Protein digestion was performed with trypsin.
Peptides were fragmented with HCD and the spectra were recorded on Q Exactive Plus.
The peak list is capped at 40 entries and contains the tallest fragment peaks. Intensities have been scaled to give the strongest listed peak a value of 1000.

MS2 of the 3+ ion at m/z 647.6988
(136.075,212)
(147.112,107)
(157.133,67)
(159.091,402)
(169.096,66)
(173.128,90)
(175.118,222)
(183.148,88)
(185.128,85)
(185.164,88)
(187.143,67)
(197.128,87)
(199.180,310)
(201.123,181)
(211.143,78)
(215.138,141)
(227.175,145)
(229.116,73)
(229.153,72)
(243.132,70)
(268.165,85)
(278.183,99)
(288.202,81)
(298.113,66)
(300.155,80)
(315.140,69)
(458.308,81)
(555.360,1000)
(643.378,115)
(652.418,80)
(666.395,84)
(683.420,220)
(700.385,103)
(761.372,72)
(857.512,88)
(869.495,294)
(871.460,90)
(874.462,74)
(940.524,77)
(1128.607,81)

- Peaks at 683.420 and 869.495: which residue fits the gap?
  Gap: 186.075 | Match: tryptophan (W) | Residue mass: 186.079

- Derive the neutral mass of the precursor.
  1940.075 Da, which is the difference m/z − 1.00728 multiplied by 3.

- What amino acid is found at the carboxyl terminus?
  Residue: arginine (R).

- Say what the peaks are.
  int. LA-CO: 157.133
imm(W): 159.091
int. PA: 169.096
int. LS-CO: 173.128
y1: 175.118
int. LA: 185.128
a2: 199.180
int. LS: 201.123
b2: 227.175
int. DL: 229.116
int. PAV: 268.165
y5^2: 278.183
y2: 288.202
int. LAD: 300.155
y4: 458.308
y5: 555.360
y6-NH3: 666.395
y6: 683.420
b7: 700.385
y7: 869.495
y10: 1128.607

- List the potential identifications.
  LLSSLADLSTAWQPAVLR
Estimated probability: 0.99